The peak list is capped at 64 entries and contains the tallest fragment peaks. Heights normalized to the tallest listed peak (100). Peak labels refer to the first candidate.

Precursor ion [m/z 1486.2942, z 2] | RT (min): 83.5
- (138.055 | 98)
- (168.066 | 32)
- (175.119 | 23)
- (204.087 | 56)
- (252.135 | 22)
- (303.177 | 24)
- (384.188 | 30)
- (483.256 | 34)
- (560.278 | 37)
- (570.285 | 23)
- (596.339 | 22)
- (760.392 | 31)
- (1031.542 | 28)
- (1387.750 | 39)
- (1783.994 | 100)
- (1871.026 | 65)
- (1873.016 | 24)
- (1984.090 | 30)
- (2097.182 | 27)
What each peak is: y1 175.119 | y2 303.177 | y5 560.278 | y7 760.392 | y10 1031.542 | y14 1387.750 | y18 1783.994 | y19 1871.026 | y20 1984.090 | y21 2097.182 | internal-PTAN 384.188 | internal-PTANV 483.256 | internal-PTANVL 596.339
Putative peptide: SSMSPTANVLLSPLSVATALSALSLGAEQR - 90%
PTMs: none
Chemical formula: C127H219N35O44S
Calculated monoisotopic mass: 2970.5696 Da
Precursor error: +1.4 ppm
Share of listed intensity explained: 66%
Backbone bonds with an ion: 10 of 29
Order taken from the database: S1-V9, P13-V16, A17-L20, S21-L23, S24-L25, G26-E28

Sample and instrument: The sample is from Equus caballus. The sample: material: synovial fluid; health: osteoarthritis; extract: ProteoMiner low-abundance protein enrichment, on-bead tryptic digest. Digestion of the proteins employed trypsin. Tandem mass spectra were obtained on Q Exactive.